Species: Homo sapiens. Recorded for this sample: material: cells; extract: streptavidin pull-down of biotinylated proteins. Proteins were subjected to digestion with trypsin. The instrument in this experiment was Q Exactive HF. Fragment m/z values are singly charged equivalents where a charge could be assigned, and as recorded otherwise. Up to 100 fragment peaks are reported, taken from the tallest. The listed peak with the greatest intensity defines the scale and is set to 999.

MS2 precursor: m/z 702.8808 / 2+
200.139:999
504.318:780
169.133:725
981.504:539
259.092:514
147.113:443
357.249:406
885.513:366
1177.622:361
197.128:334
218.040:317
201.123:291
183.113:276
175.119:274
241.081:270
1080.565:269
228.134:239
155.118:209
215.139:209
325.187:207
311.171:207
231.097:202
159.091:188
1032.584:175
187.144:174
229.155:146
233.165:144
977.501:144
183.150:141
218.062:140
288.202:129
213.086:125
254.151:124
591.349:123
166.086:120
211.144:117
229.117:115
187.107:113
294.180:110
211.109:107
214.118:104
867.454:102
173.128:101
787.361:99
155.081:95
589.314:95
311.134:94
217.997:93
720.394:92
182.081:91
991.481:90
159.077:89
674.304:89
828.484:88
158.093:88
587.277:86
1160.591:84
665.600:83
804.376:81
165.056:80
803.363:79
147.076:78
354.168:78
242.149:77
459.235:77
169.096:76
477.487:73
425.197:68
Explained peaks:
ion	m/z
y1	147.113
a2	200.139
b2-NH3	211.109
b2	228.134
PVN internal	311.171
b3	325.187
y3	357.249
y4	504.318
PVNFE internal	587.277
y10++	589.314
y5	591.349
y6	720.394
y7	867.454
y8	981.504
y9	1080.565
y10-NH3	1160.591
y10	1177.622
Interpretation: NLPVNFESFPLK
Certainty: very high
Modified residues: none
Calculated monoisotopic mass: 1403.7449 Da
Bonds covered: 9 of 11
Order not shown by the fragments: N1-L2, P10-L11